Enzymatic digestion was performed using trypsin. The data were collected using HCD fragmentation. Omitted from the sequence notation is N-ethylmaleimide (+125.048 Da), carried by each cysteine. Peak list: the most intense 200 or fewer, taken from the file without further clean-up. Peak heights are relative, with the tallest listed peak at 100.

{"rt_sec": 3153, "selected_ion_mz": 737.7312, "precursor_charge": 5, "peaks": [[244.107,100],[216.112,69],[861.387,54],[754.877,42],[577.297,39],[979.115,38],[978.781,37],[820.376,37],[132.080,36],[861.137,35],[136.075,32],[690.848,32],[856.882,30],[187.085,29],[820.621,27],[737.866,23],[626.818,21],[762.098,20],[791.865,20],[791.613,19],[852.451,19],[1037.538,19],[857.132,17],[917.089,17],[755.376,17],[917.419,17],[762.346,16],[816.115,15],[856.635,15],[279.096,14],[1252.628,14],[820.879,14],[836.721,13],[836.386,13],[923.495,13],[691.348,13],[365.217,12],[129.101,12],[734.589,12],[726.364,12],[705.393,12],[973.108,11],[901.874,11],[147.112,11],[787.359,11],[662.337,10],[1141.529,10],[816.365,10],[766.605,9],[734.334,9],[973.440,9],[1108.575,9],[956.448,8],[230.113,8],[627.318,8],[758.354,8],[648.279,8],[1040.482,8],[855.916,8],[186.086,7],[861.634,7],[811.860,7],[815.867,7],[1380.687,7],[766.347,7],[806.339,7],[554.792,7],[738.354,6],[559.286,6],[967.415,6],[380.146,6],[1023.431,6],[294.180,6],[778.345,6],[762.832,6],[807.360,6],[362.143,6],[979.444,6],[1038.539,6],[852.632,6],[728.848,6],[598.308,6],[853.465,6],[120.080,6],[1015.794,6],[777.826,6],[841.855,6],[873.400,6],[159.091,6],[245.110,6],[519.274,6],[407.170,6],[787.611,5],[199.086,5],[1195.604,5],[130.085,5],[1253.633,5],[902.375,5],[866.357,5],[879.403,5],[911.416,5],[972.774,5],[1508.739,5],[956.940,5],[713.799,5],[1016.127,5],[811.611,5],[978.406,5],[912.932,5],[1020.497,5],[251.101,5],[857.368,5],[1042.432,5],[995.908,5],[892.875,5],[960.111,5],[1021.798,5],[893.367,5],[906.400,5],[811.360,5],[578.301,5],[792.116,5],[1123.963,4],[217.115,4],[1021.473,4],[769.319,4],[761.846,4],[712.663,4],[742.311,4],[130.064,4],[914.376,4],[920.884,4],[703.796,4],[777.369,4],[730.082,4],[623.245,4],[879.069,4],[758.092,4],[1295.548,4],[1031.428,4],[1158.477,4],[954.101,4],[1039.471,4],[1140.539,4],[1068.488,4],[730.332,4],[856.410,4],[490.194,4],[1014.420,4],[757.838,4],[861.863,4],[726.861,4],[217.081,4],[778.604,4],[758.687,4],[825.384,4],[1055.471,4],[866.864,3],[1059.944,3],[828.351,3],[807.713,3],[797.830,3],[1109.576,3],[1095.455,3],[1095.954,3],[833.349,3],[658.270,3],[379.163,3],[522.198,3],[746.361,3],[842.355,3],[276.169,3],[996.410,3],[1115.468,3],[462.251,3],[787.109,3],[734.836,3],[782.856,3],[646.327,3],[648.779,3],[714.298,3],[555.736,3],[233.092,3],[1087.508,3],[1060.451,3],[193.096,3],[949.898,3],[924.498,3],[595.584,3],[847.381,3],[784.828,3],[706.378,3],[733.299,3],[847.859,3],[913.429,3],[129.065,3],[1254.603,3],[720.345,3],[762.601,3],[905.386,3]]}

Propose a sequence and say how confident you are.
GWYDTQGQNQSFHSHSNAMGAGAGSANAFKPDAFK
Confidence: very high

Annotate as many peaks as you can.
244.107,b2
216.112,a2
754.877,y16^2
577.297,y5
979.115,y29^3+i
978.781,y29^3
136.075,imm. Y
690.848,y14^2
626.818,y12^2
852.451,y7
1037.538,y9
917.089,y27^3
755.376,y16^2+i
917.419,y27^3+i
279.096,internal YD
1252.628,y12
836.721,y25^3+i
836.386,y25^3
923.495,y8
691.348,y14^2+i
365.217,y3
129.101,y1-H2O
726.364,y15^2
705.393,y6
147.112,y1
662.337,y13^2
1108.575,y10
956.448,y20^2
230.113,internal TQ
627.318,y12^2+i
758.354,y23^3
855.916,y18^2
186.086,internal QG
1380.687,y14
554.792,y10^2
559.286,y5-H2O
380.146,internal YDT
1023.431,b18^2
294.180,y2
979.444,y29^3+2i
1038.539,y9+i
598.308,y11^2
120.080,imm. F
159.091,imm. W
245.110,b2+i
519.274,y9^2
407.170,b3
1195.604,y11
130.085,y1-NH3
1253.633,y12+i
879.403,y26^3+i
1508.739,y16
912.932,y19^2
251.101,internal YD-CO
578.301,y5+i
217.115,a2+i
1021.473,y30^3
712.663,y22^3
623.245,b5
879.069,y26^3
1068.488,y22^2
856.410,y18^2+i
1014.420,b18-H2O^2
726.861,y15^2+i
217.081,internal DT
758.687,y23^3+i
1109.576,y10+i
522.198,b4
746.361,y16-NH3^2
276.169,y2-H2O
462.251,y8^2
924.498,y8+i
733.299,b6-H2O
913.429,y19^2+i
129.065,internal GA

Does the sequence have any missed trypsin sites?
No missed sites.